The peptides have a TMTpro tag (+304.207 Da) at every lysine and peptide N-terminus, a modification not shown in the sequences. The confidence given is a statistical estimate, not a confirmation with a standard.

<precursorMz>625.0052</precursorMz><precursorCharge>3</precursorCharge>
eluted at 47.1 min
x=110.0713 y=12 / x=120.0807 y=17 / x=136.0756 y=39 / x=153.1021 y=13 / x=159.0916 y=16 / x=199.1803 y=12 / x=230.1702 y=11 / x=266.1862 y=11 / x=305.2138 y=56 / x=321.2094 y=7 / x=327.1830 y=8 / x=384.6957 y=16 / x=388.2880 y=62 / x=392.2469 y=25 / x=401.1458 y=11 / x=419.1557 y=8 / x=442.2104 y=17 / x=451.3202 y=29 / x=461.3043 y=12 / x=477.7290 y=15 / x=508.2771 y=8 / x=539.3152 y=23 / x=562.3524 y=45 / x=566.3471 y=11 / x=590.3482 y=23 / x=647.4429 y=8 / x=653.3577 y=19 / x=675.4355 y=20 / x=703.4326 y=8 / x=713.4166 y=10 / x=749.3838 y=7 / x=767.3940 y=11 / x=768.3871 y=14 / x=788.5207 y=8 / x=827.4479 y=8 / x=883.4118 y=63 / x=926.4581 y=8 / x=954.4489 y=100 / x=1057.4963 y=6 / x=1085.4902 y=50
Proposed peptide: SFNDDAMLIE[Dehydrated]K
Reliability: probable, 90%
Formula: C71[13C]14H135N15[15N]4O25S
Precursor error: -0.6 ppm
Explained intensity: 57%
Bond coverage: 10 of 10
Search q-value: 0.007
Source protein: Methylcrotonoyl-CoA carboxylase subunit alpha, mitochondrial (Mccc1, Q99MR8)
Taxon: Mus musculus
Precursor neutral mass: 1871.994 Da
Residues whose order the peaks leave open: none
Matched peaks:
451.3202	y1
562.3524	y2
675.4355	y3
788.5207	y4
392.2469	b1
539.3152	b2
653.3577	b3
768.3871	b4
883.4118	b5
954.4489	b6
1085.4902	b7
926.4581	a6
1057.4963	a7
120.0807	F immonium
305.2138	tag ion

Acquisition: This one is from Mus musculus. The sample: extract: streptavidin-enriched biotinylated proteins; fraction: fraction 4. Cleavage enzyme: trypsin. Fragmentation was carried out by HCD.